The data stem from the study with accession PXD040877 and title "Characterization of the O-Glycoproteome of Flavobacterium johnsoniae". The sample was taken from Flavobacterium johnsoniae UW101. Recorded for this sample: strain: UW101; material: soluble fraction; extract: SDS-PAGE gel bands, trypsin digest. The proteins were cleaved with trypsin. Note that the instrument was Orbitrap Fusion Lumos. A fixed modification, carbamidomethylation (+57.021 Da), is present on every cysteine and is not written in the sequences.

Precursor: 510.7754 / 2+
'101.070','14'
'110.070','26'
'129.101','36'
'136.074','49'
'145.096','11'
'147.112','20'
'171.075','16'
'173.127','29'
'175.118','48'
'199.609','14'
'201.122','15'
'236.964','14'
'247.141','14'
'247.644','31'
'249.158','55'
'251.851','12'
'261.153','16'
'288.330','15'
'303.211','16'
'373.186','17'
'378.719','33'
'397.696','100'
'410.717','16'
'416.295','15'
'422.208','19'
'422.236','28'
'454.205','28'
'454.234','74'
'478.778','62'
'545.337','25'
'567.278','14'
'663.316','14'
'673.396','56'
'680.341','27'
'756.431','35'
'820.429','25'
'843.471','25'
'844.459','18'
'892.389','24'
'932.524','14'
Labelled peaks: [(175.118, "y1 +R"), (303.211, "y2 +K"), (416.295, "y3 +I"), (545.337, "y4 +E"), (673.396, "y5 +Q"), (820.429, "y6 +M[+15.9949]"), (410.717, "y6++"), (454.234, "y7++ +S"), (201.122, "b2 +LS"), (756.431, "y6-CH4SO"), (378.719, "y6-CH4SO++"), (422.236, "y7-CH4SO++"), (173.127, "a2"), (478.778, "p-CH4SO++"), (101.070, "immonium Q")]
What it could be:
* LSM[+15.9949]QEIKR - 99%
Molecular formula: C42H77N13O14S | Bonds covered: 7 of 7 | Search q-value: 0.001 | Protein: TonB-dependent receptor, plug (Fjoh_0150, A5FNN2) | Protein's organism: Flavobacterium johnsoniae | Measured neutral mass: 1019.536 Da | Residues the ladder does not order: none